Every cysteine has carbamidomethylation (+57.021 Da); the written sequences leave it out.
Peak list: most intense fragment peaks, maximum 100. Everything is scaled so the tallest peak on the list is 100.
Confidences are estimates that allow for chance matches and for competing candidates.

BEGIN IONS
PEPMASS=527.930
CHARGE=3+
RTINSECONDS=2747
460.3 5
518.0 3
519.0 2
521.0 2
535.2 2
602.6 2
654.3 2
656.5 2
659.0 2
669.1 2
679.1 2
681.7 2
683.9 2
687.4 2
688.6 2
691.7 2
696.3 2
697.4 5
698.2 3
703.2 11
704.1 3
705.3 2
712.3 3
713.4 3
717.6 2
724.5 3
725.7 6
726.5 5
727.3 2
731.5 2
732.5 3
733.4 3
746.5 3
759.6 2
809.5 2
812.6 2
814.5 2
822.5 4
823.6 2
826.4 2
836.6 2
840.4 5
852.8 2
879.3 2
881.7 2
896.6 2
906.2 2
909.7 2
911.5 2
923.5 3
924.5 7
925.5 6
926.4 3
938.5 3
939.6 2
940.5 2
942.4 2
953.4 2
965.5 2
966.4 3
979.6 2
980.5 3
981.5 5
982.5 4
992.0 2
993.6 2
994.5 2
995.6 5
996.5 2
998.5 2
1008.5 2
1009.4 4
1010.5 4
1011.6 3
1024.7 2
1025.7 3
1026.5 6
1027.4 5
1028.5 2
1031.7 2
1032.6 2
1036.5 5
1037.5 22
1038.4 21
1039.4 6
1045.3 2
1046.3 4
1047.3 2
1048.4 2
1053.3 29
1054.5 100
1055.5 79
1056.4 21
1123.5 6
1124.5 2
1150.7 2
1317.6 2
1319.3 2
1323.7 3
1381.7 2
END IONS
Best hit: unknown

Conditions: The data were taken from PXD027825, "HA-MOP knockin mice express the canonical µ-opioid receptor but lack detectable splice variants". Sample origin: Mus musculus. Experimental condition: material: brain HA immunoprecipitate, HA-MOP gel band; genotype: HA-MOP knock-in (HA-tagged Oprm1); treatment: saline; extract: anti-HA immunoprecipitation, in-gel tryptic digest. Protease: trypsin. The spectra come from LTQ Orbitrap Velos, and fragmentation was by ETD. Fragment tolerance: 0.5 m/z.